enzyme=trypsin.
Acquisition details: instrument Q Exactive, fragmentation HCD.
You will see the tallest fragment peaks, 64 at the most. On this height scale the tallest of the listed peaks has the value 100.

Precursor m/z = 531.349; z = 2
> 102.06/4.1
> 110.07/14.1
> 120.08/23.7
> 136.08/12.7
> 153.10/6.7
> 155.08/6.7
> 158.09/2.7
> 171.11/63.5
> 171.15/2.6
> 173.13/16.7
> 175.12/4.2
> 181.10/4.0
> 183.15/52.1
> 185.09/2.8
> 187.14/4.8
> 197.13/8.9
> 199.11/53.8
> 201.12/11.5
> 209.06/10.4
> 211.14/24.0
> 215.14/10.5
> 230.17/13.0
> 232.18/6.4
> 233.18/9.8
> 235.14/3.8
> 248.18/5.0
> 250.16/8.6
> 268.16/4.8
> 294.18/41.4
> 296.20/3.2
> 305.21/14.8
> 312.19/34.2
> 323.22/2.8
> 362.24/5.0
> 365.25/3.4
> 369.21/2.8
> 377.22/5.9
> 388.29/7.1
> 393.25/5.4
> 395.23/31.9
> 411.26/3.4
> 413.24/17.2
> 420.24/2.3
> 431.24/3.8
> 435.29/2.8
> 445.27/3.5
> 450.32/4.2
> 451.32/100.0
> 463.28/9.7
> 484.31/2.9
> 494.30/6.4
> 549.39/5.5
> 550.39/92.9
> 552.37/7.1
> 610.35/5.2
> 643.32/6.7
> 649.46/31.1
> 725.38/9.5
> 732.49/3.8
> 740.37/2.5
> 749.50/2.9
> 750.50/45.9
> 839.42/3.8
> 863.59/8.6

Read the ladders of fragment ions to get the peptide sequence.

Neutral mass 1060.683 Da (precursor m/z 531.349, 2+).

y-ion series, C-terminus onward, starting at 19.018 (water plus a proton):
y1 451.32: +432.30 = K(+304.21)
y2 550.39: +99.07 = V
y3 649.46: +99.07 = V
y4 750.50: +101.04 = T
y5 863.59: +113.09 = L/I
The whole peptide (MH+) lies 198.10 above the last y ion, matching perhaps P + T (order unknown)

b series read N-terminus first; origin at a proton (1.007):
b2 199.11: +198.10 = perhaps P + T (order unknown)
b3 312.19: +113.08 = L/I
b4 413.24: +101.05 = T
What remains between the final b ion and the whole peptide (MH+, less water)? 630.44 = a gap that this step does not resolve

These singly charged ions give only part of the sequence: {198.10}LTVVK(+304.21). L = Leu or Ile.

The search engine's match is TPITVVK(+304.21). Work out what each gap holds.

198.10 = TP (calculated 198.100)
Whole peptide: calculated 1060.682 Da, measured 1060.683.

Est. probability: 98%
Annotated peaks:
171.11 → a2
173.13 → internal-TV-CO
181.10 → b2-H2O
183.15 → internal-PI-CO
187.14 → internal-IT-CO
197.13 → internal-IT-H2O
199.11 → b2
201.12 → internal-TV
211.14 → internal-PI
215.14 → internal-IT
294.18 → b3-H2O
305.21 → cleaved tag
312.19 → b3
395.23 → b4-H2O
411.26 → internal-PITV
413.24 → b4
451.32 → y1
494.30 → b5-H2O
550.39 → y2
649.46 → y3
732.49 → y4-H2O
750.50 → y4
863.59 → y5